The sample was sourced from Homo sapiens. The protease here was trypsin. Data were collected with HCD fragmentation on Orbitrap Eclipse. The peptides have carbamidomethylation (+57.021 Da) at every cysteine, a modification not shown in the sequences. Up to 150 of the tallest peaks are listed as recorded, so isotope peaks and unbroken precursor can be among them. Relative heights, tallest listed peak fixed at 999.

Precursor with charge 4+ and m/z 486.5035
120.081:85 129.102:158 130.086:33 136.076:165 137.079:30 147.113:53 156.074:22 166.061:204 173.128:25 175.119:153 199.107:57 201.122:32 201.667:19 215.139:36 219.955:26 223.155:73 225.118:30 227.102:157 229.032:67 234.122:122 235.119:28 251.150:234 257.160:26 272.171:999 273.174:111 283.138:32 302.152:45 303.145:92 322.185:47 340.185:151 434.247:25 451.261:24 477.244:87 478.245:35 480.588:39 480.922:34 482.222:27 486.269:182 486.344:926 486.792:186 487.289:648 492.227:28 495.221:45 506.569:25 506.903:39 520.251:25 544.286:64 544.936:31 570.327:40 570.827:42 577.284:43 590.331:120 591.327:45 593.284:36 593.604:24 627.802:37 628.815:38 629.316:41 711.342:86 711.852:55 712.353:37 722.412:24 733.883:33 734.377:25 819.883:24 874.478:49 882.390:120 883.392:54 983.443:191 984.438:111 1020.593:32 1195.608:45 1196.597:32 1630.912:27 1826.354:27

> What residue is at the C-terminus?
R, arginine.

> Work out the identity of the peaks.
175.119  y1 +R
272.171  y2 +P
577.284  y10^2
627.802  y11^2 +T
733.883  y13^2 +LV
251.150  b2 +IH
477.244  b4 +PE
590.331  b5 +L
223.155  a2
340.185  internal PEL
495.221  internal DHEL
273.174  y2 M+1
478.245  b4 M+1

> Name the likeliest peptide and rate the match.
IHPELVTGSKDHELDPR [99%]

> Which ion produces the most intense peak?
The ion at m/z 272.171 is y2, corresponding to the last 2 residues (PR), charge 1+.